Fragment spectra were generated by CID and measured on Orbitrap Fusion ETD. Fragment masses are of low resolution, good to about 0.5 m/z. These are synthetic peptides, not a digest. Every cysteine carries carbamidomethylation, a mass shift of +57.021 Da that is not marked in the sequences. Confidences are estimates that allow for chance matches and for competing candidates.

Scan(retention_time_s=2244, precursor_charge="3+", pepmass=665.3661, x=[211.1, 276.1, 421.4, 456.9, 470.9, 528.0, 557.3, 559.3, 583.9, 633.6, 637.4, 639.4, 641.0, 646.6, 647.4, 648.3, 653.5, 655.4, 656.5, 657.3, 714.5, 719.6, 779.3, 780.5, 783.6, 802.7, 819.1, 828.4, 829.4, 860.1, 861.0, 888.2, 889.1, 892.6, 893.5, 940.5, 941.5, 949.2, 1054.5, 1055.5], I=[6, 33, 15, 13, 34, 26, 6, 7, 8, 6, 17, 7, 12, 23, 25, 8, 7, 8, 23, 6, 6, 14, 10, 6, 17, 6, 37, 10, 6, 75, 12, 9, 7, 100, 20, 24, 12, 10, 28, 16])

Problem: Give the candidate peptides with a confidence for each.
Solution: PLFAQQRVPEGGPLLDTR 99%

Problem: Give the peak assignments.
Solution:
- b(2), 211.1
- y(2), 276.1
- b(7)(2+), 421.4
- b(8)(2+), 470.9
- y(10)(2+), 528.0
- b(5), 557.3
- b(10)(2+), 583.9
- b(12)(2+), 641.0
- y(12)(2+), 655.4
- y(6), 714.5
- y(13)(2+), 719.6
- y(14)(2+), 783.6
- b(15)(2+), 802.7
- y(15)(2+), 819.1
- y(8), 828.4
- y(8) isotope, 829.4
- b(16)(2+), 860.1
- y(16)(2+), 892.6
- b(8), 940.5
- b(8) isotope, 941.5
- y(17)(2+), 949.2
- y(10), 1054.5
- y(10) isotope, 1055.5

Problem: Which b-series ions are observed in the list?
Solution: b2, b5, b7, b8, b10, b12, b15 and b16.

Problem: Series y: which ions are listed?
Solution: y2, y6, y8, y10, y12, y13, y14, y15, y16 and y17.

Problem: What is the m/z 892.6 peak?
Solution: The signal at m/z 892.6 is annotated y(16)(2+): the last 16 residues (FAQQRVPEGGPLLDTR), charge 2+.

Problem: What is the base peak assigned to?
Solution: Ion: y(16)(2+). m/z: 892.6. Corresponds to the last 16 residues (FAQQRVPEGGPLLDTR), charge 2+.